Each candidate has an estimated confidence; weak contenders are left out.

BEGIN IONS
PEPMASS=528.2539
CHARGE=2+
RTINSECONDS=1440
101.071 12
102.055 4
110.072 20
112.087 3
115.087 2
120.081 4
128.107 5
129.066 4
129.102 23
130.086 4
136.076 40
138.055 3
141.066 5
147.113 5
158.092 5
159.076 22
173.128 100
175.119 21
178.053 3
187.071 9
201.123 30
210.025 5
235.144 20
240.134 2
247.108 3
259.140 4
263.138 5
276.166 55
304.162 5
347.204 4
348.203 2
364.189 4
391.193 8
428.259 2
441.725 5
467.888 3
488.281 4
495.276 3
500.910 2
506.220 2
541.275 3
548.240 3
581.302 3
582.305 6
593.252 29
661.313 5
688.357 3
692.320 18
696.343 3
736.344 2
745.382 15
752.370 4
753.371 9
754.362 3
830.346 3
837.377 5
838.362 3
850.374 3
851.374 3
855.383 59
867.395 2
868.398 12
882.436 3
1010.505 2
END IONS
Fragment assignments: y1 = 175.119 | y2 = 276.166 | y3 = 391.193 | y4 = 506.220 | y5 = 593.252 | y6 = 692.320 | y7 = 855.383 | b2 = 201.123 | b3 = 364.189 | y1-NH3 = 158.092 | y2-NH3 = 259.140 | y7-H2O = 837.377 | y7-NH3 = 838.362 | a2 = 173.128 | int. VY-CO = 235.144 | int. VY = 263.138 | R-NH3 immonium = 112.087 | Y immonium = 136.076
Best candidate: TVYVSDDTR (prob. 99%)
Chemical formula: C44H70N12O18
Theoretical neutral mass: 1054.4931 Da
Precursor error: +0.1 ppm
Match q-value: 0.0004

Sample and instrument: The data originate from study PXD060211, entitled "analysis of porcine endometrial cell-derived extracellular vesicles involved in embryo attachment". The sample originates from Sus scrofa domesticus. Conditions of this sample: strain: primary endometrial cells; material: extracellular vesicles from cell culture medium; medium: DMEM without fetal bovine serum. Cleaved with trypsin. The instrument was Q Exactive.